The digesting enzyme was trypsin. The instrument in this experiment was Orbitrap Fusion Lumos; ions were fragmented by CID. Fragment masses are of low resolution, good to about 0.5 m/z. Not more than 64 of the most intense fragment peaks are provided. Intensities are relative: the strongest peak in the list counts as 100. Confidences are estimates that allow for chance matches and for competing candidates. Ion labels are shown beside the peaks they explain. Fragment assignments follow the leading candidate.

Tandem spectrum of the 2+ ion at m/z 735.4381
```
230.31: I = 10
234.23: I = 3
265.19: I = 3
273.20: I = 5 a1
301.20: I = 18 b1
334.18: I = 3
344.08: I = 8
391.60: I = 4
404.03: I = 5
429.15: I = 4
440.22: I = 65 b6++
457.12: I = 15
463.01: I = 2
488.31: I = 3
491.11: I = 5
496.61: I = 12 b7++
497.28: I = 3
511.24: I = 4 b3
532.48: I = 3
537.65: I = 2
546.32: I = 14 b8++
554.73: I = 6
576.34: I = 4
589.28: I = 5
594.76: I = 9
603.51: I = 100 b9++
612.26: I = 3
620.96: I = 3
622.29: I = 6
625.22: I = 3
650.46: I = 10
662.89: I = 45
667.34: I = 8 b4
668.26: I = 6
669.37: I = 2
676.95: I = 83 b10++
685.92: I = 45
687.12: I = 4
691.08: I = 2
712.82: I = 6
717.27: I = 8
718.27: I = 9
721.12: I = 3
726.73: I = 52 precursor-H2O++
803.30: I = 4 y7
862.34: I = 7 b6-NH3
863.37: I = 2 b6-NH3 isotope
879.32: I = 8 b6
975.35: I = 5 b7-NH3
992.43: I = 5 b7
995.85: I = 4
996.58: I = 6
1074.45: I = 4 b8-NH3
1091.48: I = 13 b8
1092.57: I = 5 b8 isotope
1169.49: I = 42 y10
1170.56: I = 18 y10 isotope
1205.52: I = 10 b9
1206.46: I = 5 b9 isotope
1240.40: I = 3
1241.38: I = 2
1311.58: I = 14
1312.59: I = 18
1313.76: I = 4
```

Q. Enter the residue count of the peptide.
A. It has 11 residues.

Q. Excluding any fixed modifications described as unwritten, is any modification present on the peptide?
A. Yes, a TMT 6/10/11-plex tag on the N-terminus.

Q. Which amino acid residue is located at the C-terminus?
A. It is valine (V).

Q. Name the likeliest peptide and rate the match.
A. (+229.16)-APIRPDIVNFV (very strong)

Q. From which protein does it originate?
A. Large ribosomal subunit protein uL4 (RPL4, P36578), residues 30 to 40.

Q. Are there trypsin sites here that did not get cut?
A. Zero.